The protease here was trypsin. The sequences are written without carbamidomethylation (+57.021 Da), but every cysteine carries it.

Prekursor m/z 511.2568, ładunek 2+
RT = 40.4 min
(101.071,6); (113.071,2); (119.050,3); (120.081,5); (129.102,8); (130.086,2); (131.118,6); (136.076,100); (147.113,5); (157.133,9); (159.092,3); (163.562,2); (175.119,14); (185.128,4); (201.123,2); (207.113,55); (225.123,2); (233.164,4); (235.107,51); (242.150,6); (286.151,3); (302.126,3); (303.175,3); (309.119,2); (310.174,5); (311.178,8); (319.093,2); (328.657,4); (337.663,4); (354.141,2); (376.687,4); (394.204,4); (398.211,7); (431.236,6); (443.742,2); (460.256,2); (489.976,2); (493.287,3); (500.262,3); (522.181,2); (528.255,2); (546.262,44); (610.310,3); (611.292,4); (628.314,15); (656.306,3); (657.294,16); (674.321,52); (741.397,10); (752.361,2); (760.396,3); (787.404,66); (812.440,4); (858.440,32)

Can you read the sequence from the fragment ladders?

A precursor at m/z 511.2568 with charge 2+ means a neutral mass of 1020.499 Da.

y ladder (C-terminus first), start = water + proton (19.018):
y1 175.119: +156.101 = R
y2 303.175: +128.056 = Q
y3 431.236: +128.061 = Q
y4 546.262: +115.026 = a gap consistent with D
y5 674.321: +128.059 = Q
y6 787.404: +113.083 = L/I
y7 858.440: +71.036 = A
Gap from the last y ion to MH+: 163.07 = Y

These steps get as far as YALQ{115.026}QQR, leaving the gaps open. Any L could be I.

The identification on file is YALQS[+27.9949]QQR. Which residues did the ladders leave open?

Gap 115.026 -> S[+27.9949] (115.027)
Calculated mass 1020.499 Da; observed 1020.499 Da.

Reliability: good
Matched peaks:
101.071: Q immonium
136.076: Y immonium
157.133: internal AL-CO
175.119: y1
185.128: internal AL
207.113: a2
235.107: b2
242.150: internal LQ
286.151: y2-NH3
303.175: y2
328.657: y5-H2O++
337.663: y5++
394.204: y6++
431.236: y3
528.255: y4-H2O
546.262: y4
656.306: y5-H2O
657.294: y5-NH3
674.321: y5
787.404: y6
858.440: y7